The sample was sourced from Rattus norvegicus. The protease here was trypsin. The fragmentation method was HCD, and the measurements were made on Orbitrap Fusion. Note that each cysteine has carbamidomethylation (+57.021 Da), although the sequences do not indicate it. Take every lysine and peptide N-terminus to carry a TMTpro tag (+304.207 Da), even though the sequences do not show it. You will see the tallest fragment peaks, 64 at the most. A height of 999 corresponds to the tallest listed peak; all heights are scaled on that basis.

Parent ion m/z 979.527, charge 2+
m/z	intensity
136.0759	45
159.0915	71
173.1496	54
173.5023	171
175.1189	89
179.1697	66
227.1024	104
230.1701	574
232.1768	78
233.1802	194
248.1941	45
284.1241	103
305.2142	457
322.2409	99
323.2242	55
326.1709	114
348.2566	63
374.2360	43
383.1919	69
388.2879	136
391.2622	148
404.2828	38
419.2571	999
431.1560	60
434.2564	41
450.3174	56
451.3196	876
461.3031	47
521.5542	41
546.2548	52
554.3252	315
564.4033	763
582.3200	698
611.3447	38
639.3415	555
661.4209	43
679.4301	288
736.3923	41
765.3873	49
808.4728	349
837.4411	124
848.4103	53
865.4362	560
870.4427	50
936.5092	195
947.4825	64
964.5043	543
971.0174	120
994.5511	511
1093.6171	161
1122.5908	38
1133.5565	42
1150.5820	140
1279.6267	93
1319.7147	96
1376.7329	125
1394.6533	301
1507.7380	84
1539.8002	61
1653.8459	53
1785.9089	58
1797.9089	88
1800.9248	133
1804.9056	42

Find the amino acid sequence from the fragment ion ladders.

The uncharged mass of the precursor at m/z 979.527 (2+) is 1957.039 Da.

Beginning at water plus a proton (19.018), read the y ions from the C-terminus:
y1 451.3196: +432.3018 = K(+304.21)
y2 564.4033: +113.0837 = L/I
y3 679.4301: +115.0268 = D
y4 808.4728: +129.0427 = E
y5 994.5511: +186.0783 = W
y6 1093.6171: +99.0660 = V
y8 1319.7147: +226.0976 = possibly E + P
y9 1376.7329: +57.0182 = G
y10 1539.8002: +163.0673 = Y
Beyond the last y ion, up to the whole peptide (MH+): 418.25 = N with the terminal +304.21

From the N-terminus, the b series, with one proton (1.007) as its origin:
b1 419.2571: +418.2498 = N with the terminal +304.21
b2 582.3200: +163.0629 = Y
b3 639.3415: +57.0215 = G
b4 736.3923: +97.0508 = P
b5 865.4362: +129.0439 = E
b6 964.5043: +99.0681 = V
b7 1150.5820: +186.0777 = W
b8 1279.6267: +129.0447 = E
b9 1394.6533: +115.0266 = D
b10 1507.7380: +113.0847 = L/I
From: last b ion; to: whole peptide (MH+ - H2O); difference: 432.30 = K(+304.21)

The match is the peptide NYGPEVWEDIK. Its calculated mass is 1957.044 Da. The mass differences alone cannot distinguish L from I.

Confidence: 0.99
Peaks accounted for:
b_1	419.2571
y_1	451.3196
y_2	564.4033
b_2	582.3200
b_5	865.4362
b_3	639.3415
b_6	964.5043
y_5	994.5511
intact tag	305.2142
y_4	808.4728
a_2	554.3252
b_9	1394.6533
y_3	679.4301
a_6	936.5092
y_6	1093.6171
a_1	391.2622
b_7	1150.5820
y_9	1376.7329
a_5	837.4411
precursor-NH3++	971.0174
internal PEV	326.1709
internal PE	227.1024
internal GPE	284.1241
y_8	1319.7147
b_8	1279.6267
b_10	1507.7380
imm. W	159.0915
internal GPEV	383.1919
b_6-NH3	947.4825
y_10	1539.8002
internal WED	431.1560
b_5-NH3	848.4103
imm. Y	136.0759
y_3-H2O	661.4209
b_7-NH3	1133.5565
b_4	736.3923
a_3	611.3447
a_7	1122.5908